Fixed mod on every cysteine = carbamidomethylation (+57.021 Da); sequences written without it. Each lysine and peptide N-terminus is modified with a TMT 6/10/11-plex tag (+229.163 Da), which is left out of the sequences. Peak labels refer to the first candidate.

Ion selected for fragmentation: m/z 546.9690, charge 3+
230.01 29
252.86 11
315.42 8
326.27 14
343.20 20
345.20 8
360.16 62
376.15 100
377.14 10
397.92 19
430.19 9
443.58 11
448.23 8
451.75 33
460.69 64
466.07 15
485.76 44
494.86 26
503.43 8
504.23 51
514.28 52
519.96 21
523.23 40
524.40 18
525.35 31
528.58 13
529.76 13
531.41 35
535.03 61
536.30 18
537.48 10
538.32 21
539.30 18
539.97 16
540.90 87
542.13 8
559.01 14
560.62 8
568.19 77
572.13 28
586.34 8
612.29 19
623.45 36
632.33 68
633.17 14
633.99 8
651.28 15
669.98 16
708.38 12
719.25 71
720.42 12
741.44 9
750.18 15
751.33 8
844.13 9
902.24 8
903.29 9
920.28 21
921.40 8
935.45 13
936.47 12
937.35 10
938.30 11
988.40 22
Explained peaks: y1 376.15 | y2 504.23 | y3 651.28 | y3²⁺ 326.27 | y4 708.38 | y7²⁺ 536.30 | b1 343.20 | b6²⁺ 466.07 | b7 988.40 | b7²⁺ 494.86 | b9²⁺ 632.33 | b7-H2O²⁺ 485.76 | b9-H2O²⁺ 623.45 | b8²⁺ or b3 568.19 | precursor-H2O³⁺ 540.90 | y1 M+1 377.14
Interpretation: LPQEM[Oxidation]SGFQK
P(correct): 90%
Runners-up: ATAVM[Oxidation]PDGQFK (5%)
The evidence is split between these peptides.
Modified residues: oxidation on M5; Calculated mass: 1637.8853 Da; Precursor error: -0.1 ppm; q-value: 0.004; Source protein: Complement component receptor 1-like protein (Cr1l, Q64735); Protein's organism: Mus musculus; Precursor neutral mass: 1637.885 Da; Residues the ladder does not order: P2-Q3, E4-S6

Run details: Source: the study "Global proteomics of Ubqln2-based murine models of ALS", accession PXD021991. Species in the dataset: Homo sapiens and Mus musculus. Conditions of this sample: material: hippocampus; tmt channels: Ubqln2 knockout and wild type littermates mixed; method: TMT10-plex SPS-MS3, Orbitrap Fusion; fraction: 9. Digestion was done with trypsin. Ions fragmented via CID. Fragment m/z values are accurate only to about 0.5.